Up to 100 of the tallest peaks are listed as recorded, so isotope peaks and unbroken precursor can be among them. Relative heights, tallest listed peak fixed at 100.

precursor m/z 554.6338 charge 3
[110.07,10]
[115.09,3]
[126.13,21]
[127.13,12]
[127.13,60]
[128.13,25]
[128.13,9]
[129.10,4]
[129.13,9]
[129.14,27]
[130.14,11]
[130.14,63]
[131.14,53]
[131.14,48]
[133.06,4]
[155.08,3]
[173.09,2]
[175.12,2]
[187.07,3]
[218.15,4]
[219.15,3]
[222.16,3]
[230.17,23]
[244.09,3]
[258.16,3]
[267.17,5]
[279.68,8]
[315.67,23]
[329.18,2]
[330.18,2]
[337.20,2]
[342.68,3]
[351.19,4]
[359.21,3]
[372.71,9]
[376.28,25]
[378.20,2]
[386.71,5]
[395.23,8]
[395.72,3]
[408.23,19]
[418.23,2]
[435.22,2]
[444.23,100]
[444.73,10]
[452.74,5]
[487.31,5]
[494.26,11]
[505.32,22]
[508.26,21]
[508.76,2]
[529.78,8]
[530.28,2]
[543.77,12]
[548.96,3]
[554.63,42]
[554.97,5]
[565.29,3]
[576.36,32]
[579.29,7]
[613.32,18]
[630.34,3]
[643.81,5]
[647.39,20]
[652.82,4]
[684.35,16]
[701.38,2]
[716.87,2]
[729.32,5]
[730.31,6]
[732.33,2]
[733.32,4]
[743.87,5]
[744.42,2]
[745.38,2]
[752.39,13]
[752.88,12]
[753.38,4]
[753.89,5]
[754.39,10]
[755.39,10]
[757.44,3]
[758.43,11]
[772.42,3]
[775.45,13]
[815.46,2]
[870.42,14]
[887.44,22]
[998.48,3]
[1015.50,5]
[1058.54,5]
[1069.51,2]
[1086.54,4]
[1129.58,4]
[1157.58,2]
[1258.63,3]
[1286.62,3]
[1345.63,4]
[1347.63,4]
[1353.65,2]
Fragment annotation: y1 376.28; y2 505.32; y3 576.36; y4 647.39; y5 775.45; b1 359.21; b2++ 258.16; b3 630.34; b3++ 315.67; b4 701.38; b4++ 351.19; b5 772.42; b5++ 386.71; b6 887.44; b6++ 444.23; b7 1015.50; b7++ 508.26; b8 1086.54; b8++ 543.77; b9 1157.58; b9++ 579.29; b10 1286.62; b10++ 643.81; y2-H2O 487.31; y5-H2O 757.44; y5-NH3 758.43; y9-H2O++ 565.29; b3-NH3 613.32; b4-NH3 684.35; b4-NH3++ 342.68; b5-NH3++ 378.20; b6-NH3 870.42; b6-H2O++ 435.22; b7-NH3 998.48; b8-NH3 1069.51; a5 744.42; a8 1058.54; a9 1129.58; a10 1258.63; prec-NH3+++ 548.96; prec+++ 554.63; int DA 187.07; int DQ 244.09; intact tag 230.17; tag reporter 126.13; tag reporter 127.13; tag reporter 127.13; tag reporter 128.13; tag reporter 128.13; tag reporter 129.13; tag reporter 129.14; tag reporter 130.14; tag reporter 130.14; tag reporter 131.14; tag reporter 131.14; b6++ isotope 444.73; b7++ isotope 508.76; prec+++ isotope 554.97
Plausible peptides:
1. [TMT6plex]-ERDAADQAAEK[TMT6plex] - high, 99%
PTMs: a TMT 6/10/11-plex tag on the N-terminus and a TMT 6/10/11-plex tag on K11
Molecular formula: C63[13C]8H118N18[15N]2O25
Precursor error: +0.6 ppm
From protein: Ubiquinone biosynthesis protein COQ9, mitochondrial (Coq9, Q8MKN0)
Position in protein: 65-75
Neutral mass: 1660.880 Da
Residues whose order the peaks leave open: none

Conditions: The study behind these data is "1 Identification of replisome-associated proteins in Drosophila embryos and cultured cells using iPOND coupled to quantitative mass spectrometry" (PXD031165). Organism of origin: Drosophila melanogaster. iPOND (isolation of proteins on nascent DNA) coupled to TMT quantitative proteomics was used to identify replication fork-associated proteins in post-MZT Drosophila embryos and cultured S2 cells. EdU pulse-labelled samples were compared with thymidine chase controls across biological replicates multiplexed in one TMT experiment per system. Recorded for this sample: extract: iPOND streptavidin pull-down of EdU-labelled nascent chromatin; multiplexed conditions: EdU pulse and thymidine chase replicates. Proteolytic enzyme: trypsin. Fragmentation technique: HCD.